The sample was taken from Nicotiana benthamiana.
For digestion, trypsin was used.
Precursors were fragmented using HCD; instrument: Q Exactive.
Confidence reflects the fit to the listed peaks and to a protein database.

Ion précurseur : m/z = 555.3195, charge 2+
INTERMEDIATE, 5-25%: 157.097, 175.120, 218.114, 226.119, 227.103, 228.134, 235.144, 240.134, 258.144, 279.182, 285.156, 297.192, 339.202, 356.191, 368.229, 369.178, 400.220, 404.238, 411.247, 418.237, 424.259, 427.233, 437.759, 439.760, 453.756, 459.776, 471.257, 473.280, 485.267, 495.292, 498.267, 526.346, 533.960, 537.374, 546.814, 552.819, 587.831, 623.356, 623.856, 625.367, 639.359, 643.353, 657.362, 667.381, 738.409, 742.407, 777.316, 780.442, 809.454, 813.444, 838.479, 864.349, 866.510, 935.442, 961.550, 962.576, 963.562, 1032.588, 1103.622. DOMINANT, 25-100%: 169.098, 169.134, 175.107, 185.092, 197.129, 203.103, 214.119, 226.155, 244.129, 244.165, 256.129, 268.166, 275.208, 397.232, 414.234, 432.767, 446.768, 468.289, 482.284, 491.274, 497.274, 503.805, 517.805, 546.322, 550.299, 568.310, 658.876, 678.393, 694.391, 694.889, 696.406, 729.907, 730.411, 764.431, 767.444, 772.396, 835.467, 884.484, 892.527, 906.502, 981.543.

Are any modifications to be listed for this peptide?
No modification to report.

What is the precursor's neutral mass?
1108.624 Da, i.e. (m/z − 1.00728) × 2.

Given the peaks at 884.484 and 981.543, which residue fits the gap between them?
Measured gap 97.059 versus residue mass 97.053: a match to proline (P).

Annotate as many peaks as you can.
218.114 (y3) | 414.234 (y5) | 485.267 (y6) | 742.407 (y8) | 813.444 (y9) | 884.484 (y10) | 981.543 (y11) | 491.274 (y11(2+)) | 226.155 (b2) | 297.192 (b3) | 368.229 (b4) | 497.274 (b5) | 625.367 (b6) | 696.406 (b7) | 397.232 (b8(2+)) | 892.527 (b9) | 446.768 (b9(2+)) | 963.562 (b10) | 482.284 (b10(2+)) | 517.805 (b11(2+)) | 279.182 (b3-H2O) | 678.393 (b7-H2O) | 437.759 (b9-H2O(2+)) | 473.280 (b10-H2O(2+)) | 240.134 (internal-PAA) | 268.166 (internal-APV) | 339.202 (internal-APVA) | 369.178 (internal-PAAE) | 400.220 (internal-AAEK) | 568.310 (internal-PAAEKA)

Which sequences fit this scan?
KPAAEKAPVAAG (prob. 99%)

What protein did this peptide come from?
Histone H2B (H2b, A2IBL2), residues 13 to 24.

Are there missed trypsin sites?
Cleavage did not occur after K6; the total is 1.

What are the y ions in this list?
y3, y5, y6, y8, y9, y10 and y11.

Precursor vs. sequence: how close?
Theory gives m/z 555.3193; the error is then +0.4 ppm.